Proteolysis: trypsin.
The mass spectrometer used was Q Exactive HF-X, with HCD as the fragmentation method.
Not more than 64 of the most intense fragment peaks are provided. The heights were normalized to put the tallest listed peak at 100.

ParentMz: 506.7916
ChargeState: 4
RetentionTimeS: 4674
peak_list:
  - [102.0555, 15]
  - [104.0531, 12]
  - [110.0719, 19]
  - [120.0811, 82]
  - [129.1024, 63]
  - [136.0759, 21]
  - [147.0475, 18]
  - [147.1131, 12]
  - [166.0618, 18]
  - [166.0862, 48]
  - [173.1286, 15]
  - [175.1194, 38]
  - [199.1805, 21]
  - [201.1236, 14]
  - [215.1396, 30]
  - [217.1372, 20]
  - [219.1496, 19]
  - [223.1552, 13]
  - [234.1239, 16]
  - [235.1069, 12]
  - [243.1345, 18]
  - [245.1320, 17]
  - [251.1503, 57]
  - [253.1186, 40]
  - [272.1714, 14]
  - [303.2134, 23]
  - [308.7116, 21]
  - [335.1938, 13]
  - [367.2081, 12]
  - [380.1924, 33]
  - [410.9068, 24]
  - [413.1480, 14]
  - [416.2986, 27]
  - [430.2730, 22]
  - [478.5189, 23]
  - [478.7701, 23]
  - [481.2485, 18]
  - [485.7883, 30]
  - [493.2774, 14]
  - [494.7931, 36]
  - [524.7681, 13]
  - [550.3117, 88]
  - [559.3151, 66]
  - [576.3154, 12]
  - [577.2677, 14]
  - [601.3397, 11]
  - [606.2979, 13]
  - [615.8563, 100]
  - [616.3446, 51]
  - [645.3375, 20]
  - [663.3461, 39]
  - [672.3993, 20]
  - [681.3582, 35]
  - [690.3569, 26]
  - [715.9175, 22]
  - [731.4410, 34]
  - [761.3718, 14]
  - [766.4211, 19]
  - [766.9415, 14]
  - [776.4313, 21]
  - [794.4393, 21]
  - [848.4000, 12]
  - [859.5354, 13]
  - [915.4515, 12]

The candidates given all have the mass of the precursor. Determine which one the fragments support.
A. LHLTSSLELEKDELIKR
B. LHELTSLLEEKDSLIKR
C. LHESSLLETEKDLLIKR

Candidate B, LHELTSLLEEKDSLIKR. b and y ions that find a matching peak: 4 for A, 18 for B and 5 for C.

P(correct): 99%
Peak assignments: {"102.0555": "E immonium", "110.0719": "H immonium", "173.1286": "internal-SL-CO", "175.1194": "y1", "201.1236": "internal-SL", "215.1396": "internal-LT", "223.1552": "a2", "243.1345": "internal-EL", "251.1503": "b2", "303.2134": "y2", "308.7116": "y5++", "380.1924": "b3", "410.9068": "y10+++", "416.2986": "y3", "430.2730": "y7++", "478.5189": "y16++++", "478.7701": "y16++++ isotope", "485.7883": "y8-H2O++", "493.2774": "b4", "494.7931": "y8++", "550.3117": "y9-H2O++", "559.3151": "y9++", "576.3154": "b5-H2O", "615.8563": "y10++", "663.3461": "b6-H2O", "672.3993": "y11++", "681.3582": "b6", "715.9175": "y12++", "731.4410": "y6", "776.4313": "b7-H2O", "794.4393": "b7", "859.5354": "y7"}